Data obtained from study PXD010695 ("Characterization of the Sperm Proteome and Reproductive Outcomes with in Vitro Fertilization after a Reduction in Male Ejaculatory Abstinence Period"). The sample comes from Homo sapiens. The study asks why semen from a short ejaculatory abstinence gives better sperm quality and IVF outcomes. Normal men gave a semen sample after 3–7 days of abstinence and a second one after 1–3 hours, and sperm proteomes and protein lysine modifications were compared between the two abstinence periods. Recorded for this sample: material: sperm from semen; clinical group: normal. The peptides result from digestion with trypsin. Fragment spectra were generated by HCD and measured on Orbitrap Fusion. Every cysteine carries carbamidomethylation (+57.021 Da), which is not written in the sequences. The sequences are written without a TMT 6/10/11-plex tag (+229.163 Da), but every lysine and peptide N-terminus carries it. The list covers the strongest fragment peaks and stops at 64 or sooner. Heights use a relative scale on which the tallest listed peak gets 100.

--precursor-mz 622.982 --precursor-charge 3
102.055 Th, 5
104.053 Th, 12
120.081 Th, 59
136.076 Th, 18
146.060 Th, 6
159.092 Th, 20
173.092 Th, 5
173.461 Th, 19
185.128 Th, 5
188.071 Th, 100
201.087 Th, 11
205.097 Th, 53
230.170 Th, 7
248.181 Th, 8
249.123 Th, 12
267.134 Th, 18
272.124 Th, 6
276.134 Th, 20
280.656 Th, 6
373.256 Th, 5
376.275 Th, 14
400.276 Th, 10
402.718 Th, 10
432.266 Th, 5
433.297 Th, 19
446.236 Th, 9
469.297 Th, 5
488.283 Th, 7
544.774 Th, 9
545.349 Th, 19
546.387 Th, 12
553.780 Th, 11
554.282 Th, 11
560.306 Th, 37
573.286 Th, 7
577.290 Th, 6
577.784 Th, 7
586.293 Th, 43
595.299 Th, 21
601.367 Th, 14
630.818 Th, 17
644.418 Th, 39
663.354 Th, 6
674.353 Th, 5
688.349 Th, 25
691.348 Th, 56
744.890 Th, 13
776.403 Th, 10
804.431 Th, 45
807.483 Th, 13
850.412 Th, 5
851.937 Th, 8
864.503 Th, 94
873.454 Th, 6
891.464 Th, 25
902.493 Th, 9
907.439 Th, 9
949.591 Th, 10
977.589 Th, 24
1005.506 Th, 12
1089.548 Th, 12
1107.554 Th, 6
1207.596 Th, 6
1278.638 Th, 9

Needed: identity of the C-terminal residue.
Residue: tryptophan (W).

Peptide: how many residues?
Peptide length = 15 residues.

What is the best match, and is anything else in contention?
AVCMLSNTTAIAEAW
P(correct): 0.99

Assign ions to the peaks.
immonium E 102.06 | immonium M 104.05 | immonium W 159.09 | y1 205.10 | intact tag 230.17 | internal AEA 272.12 | y2 276.13 | b2 400.28 | b3 560.31 | a4 663.35 | b4 691.35 | b5 804.43 | b6-H2O 873.45 | b6 891.46 | b7 1005.51 | b9 1207.60 | b10 1278.64

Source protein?
Tubulin alpha-1A chain (TUBA1A, Q71U36), residues 374 to 388; it is shared, with other genes numbering 5.

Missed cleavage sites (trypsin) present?
No missed sites.

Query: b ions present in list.
b2, b3, b4, b5, b6, b7, b9 and b10.

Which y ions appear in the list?
y1 and y2.